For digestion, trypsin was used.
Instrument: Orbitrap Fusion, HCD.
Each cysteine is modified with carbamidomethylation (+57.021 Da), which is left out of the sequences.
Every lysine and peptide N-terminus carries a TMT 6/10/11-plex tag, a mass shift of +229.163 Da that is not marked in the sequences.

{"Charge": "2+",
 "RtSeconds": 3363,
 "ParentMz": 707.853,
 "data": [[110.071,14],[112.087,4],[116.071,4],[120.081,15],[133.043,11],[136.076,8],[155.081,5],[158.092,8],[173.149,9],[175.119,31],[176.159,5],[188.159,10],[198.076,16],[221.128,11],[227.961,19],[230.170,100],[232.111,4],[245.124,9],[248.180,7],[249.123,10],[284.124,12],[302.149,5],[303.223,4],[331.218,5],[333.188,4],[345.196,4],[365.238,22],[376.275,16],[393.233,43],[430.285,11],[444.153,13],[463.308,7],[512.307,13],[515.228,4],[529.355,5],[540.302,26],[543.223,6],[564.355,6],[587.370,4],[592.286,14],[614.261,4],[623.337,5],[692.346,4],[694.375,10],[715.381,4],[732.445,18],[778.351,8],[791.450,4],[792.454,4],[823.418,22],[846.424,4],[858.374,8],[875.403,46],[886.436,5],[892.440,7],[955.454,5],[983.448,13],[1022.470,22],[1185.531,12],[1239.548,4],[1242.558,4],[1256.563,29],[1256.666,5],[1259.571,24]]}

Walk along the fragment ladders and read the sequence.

From precursor m/z 707.853 and charge 2+, the neutral mass comes to 1413.691 Da.

y-ion ladder, read starting at the C-terminus, from H2O plus a proton (19.018):
y1 175.119: +156.101 = R
y3 333.188: +158.069 = a gap that could be A + S, or G + T
y5 592.286: +259.098 = a gap that could be C(+57.02) + V, or M + Q
y 778.351: +186.065 = a gap that could be W, or A + D, or E + G
y 875.403: +97.052 = P
y 1022.470: +147.067 = F
Mass difference, last y ion to MH+: 392.23 = Y with the terminal +229.16

b ions in order from the N-terminus, measured from a proton (1.007):
b1 393.233: +392.226 = Y with the terminal +229.16
b2 540.302: +147.069 = F
b4 694.375: +154.073 = a gap that could be G + P
b5 823.418: +129.043 = E
b6 983.448: +160.030 = C(+57.02)

Across the two ladders, b 694.375 to the complement of y 778.351: 57.02 = G
Across the two ladders, b 983.448 to the complement of y 333.188: 99.07 = V

Result: YFPGECV[gap 158.069]R, incomplete where a mass is shown.

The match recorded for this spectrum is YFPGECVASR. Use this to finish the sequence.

AS weighs 158.069, for the gap of 158.069.
Whole peptide: calculated 1413.691 Da, measured 1413.691.

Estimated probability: 99%
Annotated peaks:
- 112.087: imm. R-17
- 120.081: imm. F
- 133.043: imm. C(cam)
- 136.076: imm. Y
- 155.081: int PG
- 158.092: y1-17
- 175.119: y1
- 230.170: whole tag
- 245.124: y2-17
- 284.124: int PGE
- 302.149: int FPG
- 333.188: y3
- 365.238: a1
- 393.233: b1
- 444.153: int PGEC
- 512.307: a2
- 540.302: b2
- 543.223: int PGECV
- 592.286: y5
- 614.261: int PGECVA
- 694.375: b4
- 778.351: y7
- 823.418: b5
- 858.374: y8-17
- 875.403: y8
- 955.454: a6
- 983.448: b6
- 1022.470: y9